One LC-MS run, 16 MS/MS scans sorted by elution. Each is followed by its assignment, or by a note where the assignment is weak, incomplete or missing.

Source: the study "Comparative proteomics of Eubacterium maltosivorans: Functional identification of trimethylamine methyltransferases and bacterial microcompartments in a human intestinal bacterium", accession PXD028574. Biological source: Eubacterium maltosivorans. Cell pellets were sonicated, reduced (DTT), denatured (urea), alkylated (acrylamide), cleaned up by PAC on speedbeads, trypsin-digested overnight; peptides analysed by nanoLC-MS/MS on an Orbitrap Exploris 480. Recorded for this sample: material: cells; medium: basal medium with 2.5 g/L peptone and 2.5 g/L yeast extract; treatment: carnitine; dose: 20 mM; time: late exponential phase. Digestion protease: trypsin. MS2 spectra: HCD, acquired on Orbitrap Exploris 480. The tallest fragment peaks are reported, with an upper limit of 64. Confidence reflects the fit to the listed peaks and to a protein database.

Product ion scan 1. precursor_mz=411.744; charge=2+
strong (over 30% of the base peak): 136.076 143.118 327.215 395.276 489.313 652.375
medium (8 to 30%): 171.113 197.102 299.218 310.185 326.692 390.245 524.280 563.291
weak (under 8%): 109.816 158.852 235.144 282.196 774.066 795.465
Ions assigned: 390.245 y(3); 489.313 y(4); 652.375 y(5); 326.692 y(5)++; 171.113 b(2); 143.118 a(2); 136.076 imm. Y
Ranked matches:
1. GIYVSRK | 0.95
Formula: C37H63N11O10; Calculated monoisotopic mass: 821.4759 Da; Matched intensity: 63%; Organism: Eubacterium maltosivorans; Order not shown by the fragments: G1-I2, S5-K7

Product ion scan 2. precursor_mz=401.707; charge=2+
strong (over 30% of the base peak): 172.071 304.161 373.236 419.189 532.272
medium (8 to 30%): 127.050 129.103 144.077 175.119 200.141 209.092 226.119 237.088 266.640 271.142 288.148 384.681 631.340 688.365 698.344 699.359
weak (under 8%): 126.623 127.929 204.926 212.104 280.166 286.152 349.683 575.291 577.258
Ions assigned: 175.119 y(1); 304.161 y(2); 419.189 y(3); 532.272 y(4); 266.640 y(4)++; 631.340 y(5); 688.365 y(6); 172.071 b(2); 271.142 b(3); 286.152 y(2)-H2O; 144.077 a(2)
Ranked matches:
1. NGVIDER | 0.99
Formula: C32H55N11O13; Calculated monoisotopic mass: 801.3981 Da; Matched intensity: 69%; Organism: Eubacterium maltosivorans; Order not shown by the fragments: none

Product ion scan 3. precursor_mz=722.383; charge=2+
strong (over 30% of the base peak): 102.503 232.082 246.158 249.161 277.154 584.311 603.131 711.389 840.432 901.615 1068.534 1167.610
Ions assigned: 246.158 y(2); 711.389 y(6); 840.432 y(7); 1068.534 y(9); 1167.610 y(10); 584.311 y(10)++; 277.154 b(2); 249.161 a(2)
Ranked matches:
1. YIVEVEKAHEAR | 0.90
Formula: C64H102N18O20; Calculated monoisotopic mass: 1442.7518 Da; Matched intensity: 78%; Organism: Eubacterium maltosivorans; Order not shown by the fragments: Y1-I2, E4-V5, K7-E10, A11-R12

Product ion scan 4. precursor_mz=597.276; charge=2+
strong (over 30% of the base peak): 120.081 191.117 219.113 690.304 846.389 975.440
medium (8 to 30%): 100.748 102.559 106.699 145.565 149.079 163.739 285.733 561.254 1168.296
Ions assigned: 561.254 y(4); 690.304 y(5); 846.389 y(7); 975.440 y(8); 219.113 b(2); 191.117 a(2); 120.081 imm. F
Ranked matches:
1. AFEGVEEQER | 0.90
Formula: C50H76N14O20; Calculated monoisotopic mass: 1192.5360 Da; Matched intensity: 76%; Organism: Eubacterium maltosivorans; Order not shown by the fragments: A1-F2, G4-V5, E7-R10

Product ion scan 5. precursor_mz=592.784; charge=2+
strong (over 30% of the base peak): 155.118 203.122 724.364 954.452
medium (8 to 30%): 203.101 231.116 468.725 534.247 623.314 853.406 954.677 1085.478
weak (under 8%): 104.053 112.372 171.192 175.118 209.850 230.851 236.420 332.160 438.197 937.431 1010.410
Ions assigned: 175.118 y(1); 623.314 y(5); 724.364 y(6); 853.406 y(7); 954.452 y(8); 1085.478 y(9); 231.116 b(2); 332.160 b(3); 937.431 y(8)-NH3; 468.725 y(8)-H2O++; 534.247 y(9)-H2O++; 203.122 a(2); 104.053 imm. M
Ranked matches:
1. VMTETGEYVR | 0.99
Formula: C50H81N13O18S; Calculated monoisotopic mass: 1183.5543 Da; Matched intensity: 78%; Organism: Eubacterium maltosivorans; Order not shown by the fragments: G6-V9

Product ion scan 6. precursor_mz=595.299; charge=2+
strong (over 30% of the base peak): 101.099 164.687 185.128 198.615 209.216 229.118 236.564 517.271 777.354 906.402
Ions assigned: 517.271 y(5); 777.354 y(7); 906.402 y(8); 185.128 b(2); 229.118 internal VE
Ranked matches:
1. LAVEEMPASSR | 0.90
Formula: C49H84N14O18S; Calculated monoisotopic mass: 1188.5809 Da; Matched intensity: 59%; Organism: Eubacterium maltosivorans; Order not shown by the fragments: L1-A2, E5-M6, P7-R11

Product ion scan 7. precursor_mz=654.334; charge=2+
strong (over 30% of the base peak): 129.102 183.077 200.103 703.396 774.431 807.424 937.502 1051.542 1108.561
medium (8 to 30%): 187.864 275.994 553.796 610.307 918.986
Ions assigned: 703.396 y(7); 774.431 y(8); 937.502 y(9); 1051.542 y(10); 1108.561 y(11); 200.103 b(2); 129.102 y(1)-H2O; 610.307 y(12)-NH3++; 183.077 b(2)-NH3
Ranked matches:
1. AQGNYASVDAIAK | 0.90
Formula: C56H90N16O20; Calculated monoisotopic mass: 1306.6517 Da; Matched intensity: 81%; Organism: Eubacterium maltosivorans; Order not shown by the fragments: A1-Q2, S7-K13

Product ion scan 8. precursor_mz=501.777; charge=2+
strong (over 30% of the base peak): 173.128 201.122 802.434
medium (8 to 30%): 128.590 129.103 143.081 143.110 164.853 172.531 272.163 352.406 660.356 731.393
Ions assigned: 660.356 y(6); 731.393 y(7); 802.434 y(8); 201.122 b(2); 272.163 b(3); 129.103 y(1)-H2O; 173.128 a(2); 143.081 internal AA
Ranked matches:
1. SLAAAAELEK | 0.90
Formula: C43H75N11O16; Calculated monoisotopic mass: 1001.5393 Da; Matched intensity: 86%; Organism: Eubacterium maltosivorans; Order not shown by the fragments: S1-L2, A5-K10

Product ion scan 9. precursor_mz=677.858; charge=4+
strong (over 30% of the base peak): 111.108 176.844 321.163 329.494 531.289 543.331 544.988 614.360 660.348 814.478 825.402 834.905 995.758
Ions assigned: 543.331 y(5); 614.360 y(6); 814.478 y(8); 825.402 b(16)-H2O++
Ranked matches:
1. VSIKTDATGDKEYTGTVQSIAPTAVR | 0.60

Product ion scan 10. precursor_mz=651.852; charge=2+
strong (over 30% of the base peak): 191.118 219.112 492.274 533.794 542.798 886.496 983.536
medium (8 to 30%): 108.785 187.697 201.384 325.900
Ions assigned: 886.496 y(8); 983.536 y(9); 492.274 y(9)++; 542.798 y(10)++; 219.112 b(2); 533.794 y(10)-H2O++; 191.118 a(2)
Ranked matches:
1. AFTPTIEEAPVK | 0.90
Formula: C60H95N13O19; Calculated monoisotopic mass: 1301.6867 Da; Matched intensity: 82%; Organism: Eubacterium maltosivorans; Order not shown by the fragments: A1-F2, T5-K12

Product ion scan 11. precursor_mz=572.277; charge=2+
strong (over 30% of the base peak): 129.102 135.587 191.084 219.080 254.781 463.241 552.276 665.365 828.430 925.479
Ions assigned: 552.276 y(4); 665.365 y(5); 828.430 y(6); 925.479 y(7); 463.241 y(7)++; 219.080 b(2); 191.084 a(2)
Ranked matches:
1. M(+15.99)APYIFTER | 0.99
Formula: C52H78N12O15S; Calculated monoisotopic mass: 1142.5430 Da; Matched intensity: 76%; Organism: Eubacterium maltosivorans; Order not shown by the fragments: M1-A2, F6-R9

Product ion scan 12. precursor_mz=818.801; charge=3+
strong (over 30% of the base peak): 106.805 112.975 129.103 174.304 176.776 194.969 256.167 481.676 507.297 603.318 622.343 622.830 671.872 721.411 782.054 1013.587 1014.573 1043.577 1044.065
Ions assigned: 603.318 y(5); 1013.587 y(9); 507.297 y(9)++; 1043.577 y(18)++; 256.167 b(3); 622.343 b(11)++; 671.872 b(12)++; 721.411 b(13)++; 129.103 y(1)-H2O
Ranked matches:
1. AALLHIKETEHVVPGKKPVEMK | 0.90
Formula: C111H188N30O30S; Calculated monoisotopic mass: 2453.3828 Da; Matched intensity: 58%; Organism: Eubacterium maltosivorans; Order not shown by the fragments: A1-L3, H5-H11, P14-K17, P18-K22

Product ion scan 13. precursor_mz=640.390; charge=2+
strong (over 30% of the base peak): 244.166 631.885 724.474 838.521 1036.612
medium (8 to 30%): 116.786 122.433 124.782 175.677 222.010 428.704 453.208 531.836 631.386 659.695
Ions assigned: 244.166 y(2); 724.474 b(6); 838.521 b(7); 1036.612 b(9); 631.386 prec-H2O++; 631.885 prec-NH3++
Ranked matches:
1. RLIDILNPTPK | 0.90
Formula: C58H102N16O16; Calculated monoisotopic mass: 1278.7660 Da; Matched intensity: 62%; Organism: Eubacterium maltosivorans; Order not shown by the fragments: R1-L6, P8-T9, P10-K11

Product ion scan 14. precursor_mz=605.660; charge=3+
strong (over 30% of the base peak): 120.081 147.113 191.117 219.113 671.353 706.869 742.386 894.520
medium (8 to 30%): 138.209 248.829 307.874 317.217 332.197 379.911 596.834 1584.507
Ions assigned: 147.113 y(1); 317.217 y(3); 894.520 y(8); 671.353 y(13)++; 706.869 y(14)++; 742.386 y(15)++; 219.113 b(2); 332.197 b(3); 191.117 a(2); 120.081 imm. F
Ranked matches:
1. FAIAAGAGDFPHMVIAVK | 0.90
Formula: C85H131N21O21S; Calculated monoisotopic mass: 1813.9549 Da; Matched intensity: 77%; Organism: Eubacterium maltosivorans; Order not shown by the fragments: F1-A2, G6-F10, P11-I15, A16-V17

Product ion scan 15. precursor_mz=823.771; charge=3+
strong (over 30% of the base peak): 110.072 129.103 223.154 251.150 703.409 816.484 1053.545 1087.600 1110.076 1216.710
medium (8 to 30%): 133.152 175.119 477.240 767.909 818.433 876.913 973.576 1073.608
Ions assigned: 175.119 y(1); 477.240 y(4); 703.409 y(6); 816.484 y(7); 1087.600 y(10); 767.909 y(14)++; 1053.545 y(19)++; 1110.076 y(20)++; 251.150 b(2); 223.154 a(2); 110.072 imm. H
Ranked matches:
1. HIINDQTIGMMKDGVILINTSR | 0.90
Formula: C105H181N31O33S2; Calculated monoisotopic mass: 2468.2879 Da; Matched intensity: 76%; Organism: Eubacterium maltosivorans; Order not shown by the fragments: H1-I2, N4-I8, G9-K12, D13-V15, N19-S21

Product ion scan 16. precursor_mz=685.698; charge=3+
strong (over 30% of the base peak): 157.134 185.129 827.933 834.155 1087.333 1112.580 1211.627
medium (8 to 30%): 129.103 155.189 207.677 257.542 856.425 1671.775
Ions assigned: 1112.580 y(9); 1211.627 y(10); 827.933 y(15)++; 185.129 b(2); 129.103 y(1)-H2O; 157.134 a(2)
Ranked matches:
1. LADTGSTVVVIEHQLDMVK | 0.60